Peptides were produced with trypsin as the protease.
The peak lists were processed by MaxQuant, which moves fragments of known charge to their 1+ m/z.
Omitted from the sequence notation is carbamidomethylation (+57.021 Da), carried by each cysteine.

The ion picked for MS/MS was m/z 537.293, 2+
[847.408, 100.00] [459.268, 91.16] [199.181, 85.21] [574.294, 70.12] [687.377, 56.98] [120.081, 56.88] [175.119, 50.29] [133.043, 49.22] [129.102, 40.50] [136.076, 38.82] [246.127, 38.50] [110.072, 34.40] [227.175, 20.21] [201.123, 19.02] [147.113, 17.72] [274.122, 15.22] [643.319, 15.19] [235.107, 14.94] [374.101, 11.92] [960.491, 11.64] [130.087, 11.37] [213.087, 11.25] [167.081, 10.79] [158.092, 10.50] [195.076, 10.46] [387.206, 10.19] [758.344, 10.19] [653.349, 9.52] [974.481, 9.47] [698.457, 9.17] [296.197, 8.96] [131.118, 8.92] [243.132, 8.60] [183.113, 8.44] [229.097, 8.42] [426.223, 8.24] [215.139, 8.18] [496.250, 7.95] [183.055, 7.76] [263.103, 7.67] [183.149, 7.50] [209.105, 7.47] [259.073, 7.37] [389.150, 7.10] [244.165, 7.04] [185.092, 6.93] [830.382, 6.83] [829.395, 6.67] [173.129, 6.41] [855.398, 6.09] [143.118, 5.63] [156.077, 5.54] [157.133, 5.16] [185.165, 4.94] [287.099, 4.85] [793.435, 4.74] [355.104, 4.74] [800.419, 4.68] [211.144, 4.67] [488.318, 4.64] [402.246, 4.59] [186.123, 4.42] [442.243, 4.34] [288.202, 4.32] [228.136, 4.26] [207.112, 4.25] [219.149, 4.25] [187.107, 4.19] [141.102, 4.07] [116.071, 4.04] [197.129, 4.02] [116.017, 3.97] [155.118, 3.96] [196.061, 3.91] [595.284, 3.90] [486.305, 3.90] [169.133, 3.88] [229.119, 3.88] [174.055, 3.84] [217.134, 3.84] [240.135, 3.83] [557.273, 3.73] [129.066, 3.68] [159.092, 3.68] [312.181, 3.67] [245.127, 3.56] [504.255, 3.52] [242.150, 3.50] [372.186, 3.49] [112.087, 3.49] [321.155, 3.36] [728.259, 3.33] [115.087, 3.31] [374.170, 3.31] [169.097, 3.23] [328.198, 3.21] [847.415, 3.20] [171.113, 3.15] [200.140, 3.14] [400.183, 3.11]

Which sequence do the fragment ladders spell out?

The 2+ precursor at m/z 537.293 corresponds to a neutral mass of 1072.571 Da.

Series: y; read from: C-terminus; start: water plus a proton (19.018):
y1 175.119: +156.101 = R
y2 288.202: +113.083 = L/I
y ion 402.246: +114.044 = a mass that would fit N, or G + G
y ion 459.268: +57.022 = G
y ion 574.294: +115.026 = D
y ion 687.377: +113.083 = L/I
y ion 847.408: +160.031 = C(+57.02)
y ion 960.491: +113.083 = L/I
Going from the last y ion to the whole peptide (MH+): 113.09 = L/I

The b ions, taken from the N-terminus, build up from a proton (1.007):
b2 227.175: +226.168 = a mass that would fit L/I + L/I
b3 387.206: +160.031 = C(+57.02)

Together the steps give LLCLDG[114.044]LR, with each open stretch written as its mass. Each L may be isoleucine.

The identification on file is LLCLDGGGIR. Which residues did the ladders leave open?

- GG: calculated 114.043, observed 114.044
The peptide's calculated mass is 1072.570 Da.

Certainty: almost certain, 99%
What each peak is: y8 847.408, y5 459.268, a2 199.181, y6 574.294, y7 687.377, y1 175.119, immonium C(cam) 133.043, internal LC-CO 246.127, b2 227.175, internal LD-CO 201.123, internal LC 274.122, y9 960.491, y1-NH3 158.092, b3 387.206, internal CLD 389.150, y8-NH3 830.382, y8-H2O 829.395, internal GI-CO 143.118, internal DGGG 287.099, y4 402.246, y5-NH3 442.243, y2 288.202, internal GGI 228.136, internal LD 229.119, y6-NH3 557.273, immonium R-NH3 112.087, y3-NH3 328.198, internal GI 171.113